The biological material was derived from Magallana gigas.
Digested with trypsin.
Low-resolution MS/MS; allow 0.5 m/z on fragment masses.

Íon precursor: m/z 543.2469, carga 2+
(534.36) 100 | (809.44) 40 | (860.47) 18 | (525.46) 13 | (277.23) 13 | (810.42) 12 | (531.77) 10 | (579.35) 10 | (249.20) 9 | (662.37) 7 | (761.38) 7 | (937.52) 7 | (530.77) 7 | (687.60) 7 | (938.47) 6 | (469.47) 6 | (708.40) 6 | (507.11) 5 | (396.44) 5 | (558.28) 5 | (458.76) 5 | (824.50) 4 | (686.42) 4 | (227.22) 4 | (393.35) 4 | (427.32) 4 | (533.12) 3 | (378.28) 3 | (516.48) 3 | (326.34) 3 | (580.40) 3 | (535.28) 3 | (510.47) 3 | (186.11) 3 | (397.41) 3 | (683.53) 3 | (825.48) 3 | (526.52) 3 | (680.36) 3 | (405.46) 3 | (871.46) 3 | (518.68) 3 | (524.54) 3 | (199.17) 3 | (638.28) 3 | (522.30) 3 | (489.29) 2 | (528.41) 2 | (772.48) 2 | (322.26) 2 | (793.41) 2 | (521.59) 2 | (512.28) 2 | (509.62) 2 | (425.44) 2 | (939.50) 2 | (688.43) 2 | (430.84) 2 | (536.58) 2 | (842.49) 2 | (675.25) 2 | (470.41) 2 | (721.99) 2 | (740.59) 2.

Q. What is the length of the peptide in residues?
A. 9 residues long.

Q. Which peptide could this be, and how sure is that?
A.
  FETEGEAFR (prob. 0.99)

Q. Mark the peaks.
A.
prec-H2O++	534.36
y7	809.44
b2	277.23
y7 iso1	810.42
y5	579.35
a2	249.20
y6	708.40
y3	393.35
b3	378.28
y5 iso1	580.40
y4	522.30
b4-H2O	489.29
y2	322.26

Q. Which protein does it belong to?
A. Rho guanine nucleotide exchange factor 12 (A0A8W8LA03), residues 1056 to 1064 (not unique: other genes encoding it, 3).

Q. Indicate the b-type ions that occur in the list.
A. b2 and b3.

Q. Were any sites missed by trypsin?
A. Zero.

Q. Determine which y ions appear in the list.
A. y2, y3, y4, y5, y6 and y7.